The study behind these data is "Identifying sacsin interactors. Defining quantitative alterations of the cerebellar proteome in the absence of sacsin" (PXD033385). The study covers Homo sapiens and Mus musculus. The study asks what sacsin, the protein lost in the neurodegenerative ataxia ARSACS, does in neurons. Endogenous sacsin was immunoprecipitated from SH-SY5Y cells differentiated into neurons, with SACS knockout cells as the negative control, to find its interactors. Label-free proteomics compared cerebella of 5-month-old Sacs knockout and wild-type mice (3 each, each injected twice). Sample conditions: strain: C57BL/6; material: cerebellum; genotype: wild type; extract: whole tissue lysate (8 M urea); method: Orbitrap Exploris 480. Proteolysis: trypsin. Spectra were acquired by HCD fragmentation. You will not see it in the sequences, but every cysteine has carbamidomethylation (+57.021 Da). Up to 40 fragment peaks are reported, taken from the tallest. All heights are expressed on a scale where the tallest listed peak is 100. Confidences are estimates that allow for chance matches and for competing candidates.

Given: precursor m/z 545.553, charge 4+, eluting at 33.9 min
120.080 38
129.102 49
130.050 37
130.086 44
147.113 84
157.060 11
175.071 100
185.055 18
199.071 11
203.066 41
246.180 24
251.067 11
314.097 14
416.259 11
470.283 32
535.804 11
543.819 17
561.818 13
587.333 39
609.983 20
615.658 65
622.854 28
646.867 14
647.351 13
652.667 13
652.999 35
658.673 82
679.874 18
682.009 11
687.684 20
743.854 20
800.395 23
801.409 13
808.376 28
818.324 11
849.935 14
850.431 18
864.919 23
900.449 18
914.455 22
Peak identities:
- y1-H2O, 129.102
- y1-NH3, 130.086
- y1, 147.113
- b9^2+, 561.818
- b11^2+, 646.867
Sequence: RDLEIERPILGQNDNRLK
Assignment confidence: 0.60
Other contenders: none
Observed mass: 2178.183 Da